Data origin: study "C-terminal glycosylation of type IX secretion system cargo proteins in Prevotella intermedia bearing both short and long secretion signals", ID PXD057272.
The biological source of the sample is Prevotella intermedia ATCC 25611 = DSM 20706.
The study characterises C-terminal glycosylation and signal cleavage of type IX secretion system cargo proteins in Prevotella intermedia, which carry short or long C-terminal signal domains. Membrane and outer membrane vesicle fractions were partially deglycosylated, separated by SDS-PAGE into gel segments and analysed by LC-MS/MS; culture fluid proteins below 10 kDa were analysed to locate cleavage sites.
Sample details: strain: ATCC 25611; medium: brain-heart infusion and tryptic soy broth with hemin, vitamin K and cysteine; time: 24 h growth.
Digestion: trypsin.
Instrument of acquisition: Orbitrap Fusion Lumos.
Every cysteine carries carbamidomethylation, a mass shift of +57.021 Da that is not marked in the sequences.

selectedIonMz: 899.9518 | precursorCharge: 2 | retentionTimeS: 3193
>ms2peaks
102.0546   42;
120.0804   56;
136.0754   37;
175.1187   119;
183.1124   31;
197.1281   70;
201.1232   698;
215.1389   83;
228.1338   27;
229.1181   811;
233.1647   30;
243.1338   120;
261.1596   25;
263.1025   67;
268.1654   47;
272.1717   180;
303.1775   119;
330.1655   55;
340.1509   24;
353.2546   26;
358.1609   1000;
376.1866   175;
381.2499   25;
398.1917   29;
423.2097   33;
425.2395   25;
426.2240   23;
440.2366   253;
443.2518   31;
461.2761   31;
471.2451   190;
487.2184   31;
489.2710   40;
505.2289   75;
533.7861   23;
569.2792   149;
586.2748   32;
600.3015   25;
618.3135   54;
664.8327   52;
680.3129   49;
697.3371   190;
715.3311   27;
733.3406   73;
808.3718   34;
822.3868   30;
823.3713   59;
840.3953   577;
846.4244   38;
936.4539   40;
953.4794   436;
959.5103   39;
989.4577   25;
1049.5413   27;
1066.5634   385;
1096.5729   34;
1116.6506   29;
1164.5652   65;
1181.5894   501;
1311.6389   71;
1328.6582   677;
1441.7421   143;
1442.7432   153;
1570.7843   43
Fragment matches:
175.1187 → y1 +R
303.1775 → y2 +Q
440.2366 → y3 +H
569.2792 → y4 +E
697.3371 → y5 +Q
840.3953 → y6 +E[Methyl]
953.4794 → y7 +I
1066.5634 → y8 +L
533.7861 → y8++
1181.5894 → y9 +D
1328.6582 → y10 +F
664.8327 → y10++
1441.7421 → y11 +I
1570.7843 → y12 +E
229.1181 → b2 +DL
358.1609 → b3 +E
471.2451 → b4 +I
618.3135 → b5 +F
733.3406 → b6 +D
846.4244 → b7 +L
959.5103 → b8 +I
423.2097 → y3-NH3
680.3129 → y5-NH3
822.3868 → y6-H2O
823.3713 → y6-NH3
936.4539 → y7-NH3
1049.5413 → y8-NH3
1164.5652 → y9-NH3
1311.6389 → y10-NH3
340.1509 → b3-H2O
600.3015 → b5-H2O
715.3311 → b6-H2O
201.1232 → a2
330.1655 → a3
443.2518 → a4
215.1389 → int. LE-CO
233.1647 → int. IF-CO
243.1338 → int. LE
261.1596 → int. IF
263.1025 → int. FD
376.1866 → int. IFD
489.2710 → int. IFDL
505.2289 → int. EIFD
102.0546 → imm. E
120.0804 → imm. F
1442.7432 → y11 M+1
Proposed sequence: DLEIFDLIE[Methyl]QEHQR (90%)
Modified residues: methylation on E9
Elemental formula: C79H123N21O27
Calculated mass: 1797.8897 Da
Error: -0.4 ppm
Intensity explained: 92%
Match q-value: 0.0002
Protein: Serine hydroxymethyltransferase (glyA, A0A2G8I1R4)
Location: 4-17
Neutral mass: 1797.889 Da